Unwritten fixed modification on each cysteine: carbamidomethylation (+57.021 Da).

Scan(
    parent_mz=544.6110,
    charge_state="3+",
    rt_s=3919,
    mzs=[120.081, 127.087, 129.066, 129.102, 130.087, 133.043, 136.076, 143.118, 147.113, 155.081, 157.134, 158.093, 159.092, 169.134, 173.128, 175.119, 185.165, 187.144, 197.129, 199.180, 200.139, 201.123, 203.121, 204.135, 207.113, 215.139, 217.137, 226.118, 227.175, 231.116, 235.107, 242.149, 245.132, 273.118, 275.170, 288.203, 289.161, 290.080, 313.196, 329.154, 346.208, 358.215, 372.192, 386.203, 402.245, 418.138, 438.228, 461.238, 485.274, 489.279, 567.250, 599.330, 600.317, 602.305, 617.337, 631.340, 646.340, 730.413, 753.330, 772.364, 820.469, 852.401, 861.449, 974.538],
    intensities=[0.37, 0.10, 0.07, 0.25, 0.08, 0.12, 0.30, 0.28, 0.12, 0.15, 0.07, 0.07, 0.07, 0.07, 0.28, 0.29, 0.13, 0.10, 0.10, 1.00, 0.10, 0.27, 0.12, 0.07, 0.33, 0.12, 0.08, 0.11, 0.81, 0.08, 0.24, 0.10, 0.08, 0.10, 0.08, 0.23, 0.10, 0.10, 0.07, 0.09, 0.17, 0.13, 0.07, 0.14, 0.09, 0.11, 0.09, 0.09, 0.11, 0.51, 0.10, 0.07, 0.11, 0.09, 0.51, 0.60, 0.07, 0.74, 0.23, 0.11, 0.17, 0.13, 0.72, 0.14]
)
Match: LSNAVCEQLQSLNR
Assignment confidence: 99%
Alternatives: none in contention
Molecular formula: C66H114N22O24S
Error: +0.9 ppm
Backbone bonds with an ion: 9 of 13
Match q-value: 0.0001
Taxon: Giardia intestinalis
Measured neutral mass: 1630.811 Da
Ion assignments: 133.043 (imm. C(cam)); 158.093 (y1-17); 173.128 (a2); 175.119 (y1); 201.123 (b2); 273.118 (int(SNA)); 289.161 (y2); 386.203 (b4); 402.245 (y3); 418.138 (int(CEQ)); 485.274 (b5); 489.279 (y4); 599.330 (y5-18); 617.337 (y5); 730.413 (y6)

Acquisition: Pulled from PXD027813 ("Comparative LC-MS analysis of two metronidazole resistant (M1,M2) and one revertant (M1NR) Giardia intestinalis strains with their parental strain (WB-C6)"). Sampled organism(s): Giardia lamblia ATCC 50803. The sample was digested using trypsin. Spectra from Q Exactive Plus, fragmentation method HCD.